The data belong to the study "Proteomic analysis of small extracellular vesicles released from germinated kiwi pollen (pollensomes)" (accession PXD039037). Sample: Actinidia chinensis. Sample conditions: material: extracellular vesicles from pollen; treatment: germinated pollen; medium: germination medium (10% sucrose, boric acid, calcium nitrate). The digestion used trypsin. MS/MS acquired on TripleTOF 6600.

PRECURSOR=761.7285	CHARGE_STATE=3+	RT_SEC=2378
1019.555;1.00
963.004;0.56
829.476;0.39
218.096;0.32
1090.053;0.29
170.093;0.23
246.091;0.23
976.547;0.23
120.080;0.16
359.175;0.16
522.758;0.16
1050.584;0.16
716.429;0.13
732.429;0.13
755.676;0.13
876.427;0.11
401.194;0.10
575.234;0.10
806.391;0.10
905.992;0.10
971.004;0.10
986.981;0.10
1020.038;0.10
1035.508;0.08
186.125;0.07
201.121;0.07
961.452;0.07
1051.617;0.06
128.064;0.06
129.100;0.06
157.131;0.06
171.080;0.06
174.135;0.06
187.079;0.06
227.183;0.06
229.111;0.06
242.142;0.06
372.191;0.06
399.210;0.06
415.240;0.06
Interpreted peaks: 732.429 -> y8, 829.476 -> y9, 415.240 -> y9++, 976.547 -> y10, 905.992 -> y17++, 963.004 -> y18++, 1019.555 -> y19++, 246.091 -> b2, 359.175 -> b3, 218.096 -> a2, 120.080 -> imm F
Likeliest peptide: NMINTYDVLDKFPGASLVGTK
Certainty: highly likely, 90%
Modified residues: none
Mass error: +0.9 ppm
Cleavages seen: 6 of 20
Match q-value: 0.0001
Protein match: isoleucine--tRNA ligase (CEY00_Acc00271, A0A2R6S0Q5)
Organism: Actinidia chinensis
Observed mass: 2282.164 Da
Order not shown by the fragments: N1-M2, T5-K11, G14-K21